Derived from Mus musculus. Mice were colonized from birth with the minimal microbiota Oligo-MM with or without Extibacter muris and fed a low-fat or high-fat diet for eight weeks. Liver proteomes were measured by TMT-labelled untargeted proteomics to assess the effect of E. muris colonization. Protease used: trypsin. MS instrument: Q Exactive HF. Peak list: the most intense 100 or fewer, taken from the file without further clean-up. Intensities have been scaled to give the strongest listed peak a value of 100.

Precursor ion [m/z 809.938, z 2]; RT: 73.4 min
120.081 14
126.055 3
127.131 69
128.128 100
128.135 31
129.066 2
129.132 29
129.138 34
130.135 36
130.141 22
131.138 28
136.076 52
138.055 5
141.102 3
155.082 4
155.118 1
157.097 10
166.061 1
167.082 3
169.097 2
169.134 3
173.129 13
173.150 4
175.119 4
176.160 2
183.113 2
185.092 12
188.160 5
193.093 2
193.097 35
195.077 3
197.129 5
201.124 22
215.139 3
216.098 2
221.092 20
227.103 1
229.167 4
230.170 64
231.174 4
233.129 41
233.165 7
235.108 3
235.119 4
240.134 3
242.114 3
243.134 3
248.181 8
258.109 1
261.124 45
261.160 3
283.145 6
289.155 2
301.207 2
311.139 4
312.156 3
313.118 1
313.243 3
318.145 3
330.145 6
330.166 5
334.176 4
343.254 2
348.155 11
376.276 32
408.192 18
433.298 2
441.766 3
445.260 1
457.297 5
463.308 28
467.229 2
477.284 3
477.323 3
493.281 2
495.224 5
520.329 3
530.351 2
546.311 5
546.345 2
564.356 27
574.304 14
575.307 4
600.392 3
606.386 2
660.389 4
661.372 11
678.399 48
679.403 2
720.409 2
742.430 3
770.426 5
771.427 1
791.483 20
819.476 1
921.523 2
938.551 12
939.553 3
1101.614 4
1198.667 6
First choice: GYISPYFINTSK[TMT6plex]
Confidence: 99%
Mods: a TMT 6/10/11-plex tag on K12
Bonds covered: 10 of 11
Organism: Mus musculus
Observed mass: 1617.861 Da
Order not shown by the fragments: G1-Y2
Ions assigned: y1 376.276, y2 463.308, y3 564.356, y4 678.399, y5 791.483, y6 938.551, y7 1101.614, y8 1198.667, b2 221.092, b3 334.176, y3-H2O 546.345, y4-H2O 660.389, y4-NH3 661.372, y6-NH3 921.523, a2 193.097, internal-SP-CO 157.097, internal-SP-H2O 167.082, internal-IS-CO 173.129, internal-IS-H2O 183.113, internal-SP 185.092, internal-IS 201.124, internal-NT 216.098, internal-PY-CO 233.129, internal-FI-CO 233.165, internal-PY 261.124, internal-FI 261.160, internal-YF-CO 283.145, internal-YF 311.139, internal-SPY-H2O 330.145, internal-SPY 348.155, internal-PYF 408.192, internal-SPYF 495.224, F immonium 120.081, Y immonium 136.076, tag ion 230.170, reporter 127.131, reporter 128.128, reporter 128.135, reporter 129.132, reporter 129.138, reporter 130.135, reporter 130.141, reporter 131.138, tag ion+i 231.174, y4+i 679.403, y6+i 939.553